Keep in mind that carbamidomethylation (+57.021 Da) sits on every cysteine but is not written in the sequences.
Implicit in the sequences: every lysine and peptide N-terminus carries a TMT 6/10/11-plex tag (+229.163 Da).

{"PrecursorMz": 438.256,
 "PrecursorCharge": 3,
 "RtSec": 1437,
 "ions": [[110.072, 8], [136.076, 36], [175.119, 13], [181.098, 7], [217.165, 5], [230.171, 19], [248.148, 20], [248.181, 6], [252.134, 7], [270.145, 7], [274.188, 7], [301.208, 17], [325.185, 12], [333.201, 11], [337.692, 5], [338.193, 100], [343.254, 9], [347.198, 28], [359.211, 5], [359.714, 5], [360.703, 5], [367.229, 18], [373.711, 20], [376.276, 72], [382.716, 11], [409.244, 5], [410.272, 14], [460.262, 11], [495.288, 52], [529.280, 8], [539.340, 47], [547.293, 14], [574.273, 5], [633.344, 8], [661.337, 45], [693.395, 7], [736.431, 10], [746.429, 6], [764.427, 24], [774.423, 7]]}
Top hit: ETSNLYK, 99%
Mods: only the fixed ones
Molecular formula: C53[13C]8H99N11[15N]2O18
Monoisotopic mass: 1311.7440 Da
Matched intensity: 39%
Cleavages seen: 6 of 6
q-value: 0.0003
Measured neutral mass: 1311.746 Da
Order not fixed by the main ion series: none
Matched peaks: {"y1 +K": 376.276, "y2 +Y": 539.340, "b1 +E": 359.211, "b2 +T": 460.262, "b3 +S": 547.293, "b4 +N": 661.337, "b5 +L": 774.423, "b3-H2O": 529.280, "a4": 633.344, "a5": 746.429, "imm(Y)": 136.076, "intact tag": 230.171}

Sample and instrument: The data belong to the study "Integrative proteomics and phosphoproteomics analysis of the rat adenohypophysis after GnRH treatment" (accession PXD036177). The sample was sourced from Rattus norvegicus. The sample: material: adenohypophysis; multiplexed conditions: negative control and GnRH (gonadorelin) treated. Protein cleavage by trypsin. Setup: Q Exactive HF, HCD.